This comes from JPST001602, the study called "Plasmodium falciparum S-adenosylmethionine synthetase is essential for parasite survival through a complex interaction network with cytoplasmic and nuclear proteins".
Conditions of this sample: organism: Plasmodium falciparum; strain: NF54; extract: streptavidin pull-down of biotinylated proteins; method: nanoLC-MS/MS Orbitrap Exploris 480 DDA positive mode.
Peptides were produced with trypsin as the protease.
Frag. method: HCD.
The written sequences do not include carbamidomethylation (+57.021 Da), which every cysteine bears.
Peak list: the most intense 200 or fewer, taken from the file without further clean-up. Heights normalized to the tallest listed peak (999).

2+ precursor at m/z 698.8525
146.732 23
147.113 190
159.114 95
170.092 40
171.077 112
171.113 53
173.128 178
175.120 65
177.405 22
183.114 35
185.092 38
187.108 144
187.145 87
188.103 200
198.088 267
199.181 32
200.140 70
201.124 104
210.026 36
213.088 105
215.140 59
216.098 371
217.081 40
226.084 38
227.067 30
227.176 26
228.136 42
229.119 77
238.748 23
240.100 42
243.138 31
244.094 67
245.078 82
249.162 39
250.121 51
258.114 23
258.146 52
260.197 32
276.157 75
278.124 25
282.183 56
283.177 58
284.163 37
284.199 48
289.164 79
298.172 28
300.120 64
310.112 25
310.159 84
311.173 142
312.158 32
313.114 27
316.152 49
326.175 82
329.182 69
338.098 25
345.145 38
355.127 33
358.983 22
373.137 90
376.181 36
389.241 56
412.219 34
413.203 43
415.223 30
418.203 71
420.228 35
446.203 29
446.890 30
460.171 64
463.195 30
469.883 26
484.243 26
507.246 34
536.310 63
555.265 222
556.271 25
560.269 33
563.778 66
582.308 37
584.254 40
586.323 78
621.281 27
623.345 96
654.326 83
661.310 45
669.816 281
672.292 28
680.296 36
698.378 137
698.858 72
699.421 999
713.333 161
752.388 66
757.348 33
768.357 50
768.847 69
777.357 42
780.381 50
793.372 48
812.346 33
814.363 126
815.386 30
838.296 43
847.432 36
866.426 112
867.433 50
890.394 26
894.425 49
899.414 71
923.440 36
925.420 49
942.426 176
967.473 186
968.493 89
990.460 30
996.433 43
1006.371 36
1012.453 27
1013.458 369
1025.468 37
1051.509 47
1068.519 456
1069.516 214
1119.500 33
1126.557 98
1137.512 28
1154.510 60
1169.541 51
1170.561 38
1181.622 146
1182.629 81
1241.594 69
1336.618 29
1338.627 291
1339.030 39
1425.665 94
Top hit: NTITTNESFIEK (high, 99%)
Chemical formula: C60H97N15O23
Calculated monoisotopic mass: 1395.6882 Da
Precursor error: +1.6 ppm
Intensity explained: 29%
Measured neutral mass: 1395.690 Da
Order not shown by the fragments: N1-T2
What each peak is:
ion	m/z
y1	147.113
a2	188.103
b2-H2O	198.088
b2	216.098
y2-H2O	258.146
y2	276.157
b3-H2O	311.173
b3-NH3	312.158
b3	329.182
y3	389.241
b4-H2O	412.219
b4-NH3	413.203
y8++	484.243
y4	536.310
y10-H2O++	582.308
y5	623.345
p++	698.858
y6	752.388
b7-NH3	757.348
y7	866.426
y7 isotope	867.433
y8	967.473
b9-H2O	990.460
y9-NH3	1051.509
y9	1068.519
y9 isotope	1069.516
y10	1181.622
y10 isotope	1182.629
Further peaks fit a co-eluting peptide: VSIDEQSPDIAQCVHENR, charge 3, m/z 699.66; its peaks: y1 175.120, b2 187.108, y2 289.164, y3 418.203, y4 555.265, y6 814.363, y7 942.426, y8 1013.458, y11 1338.627, y12 1425.665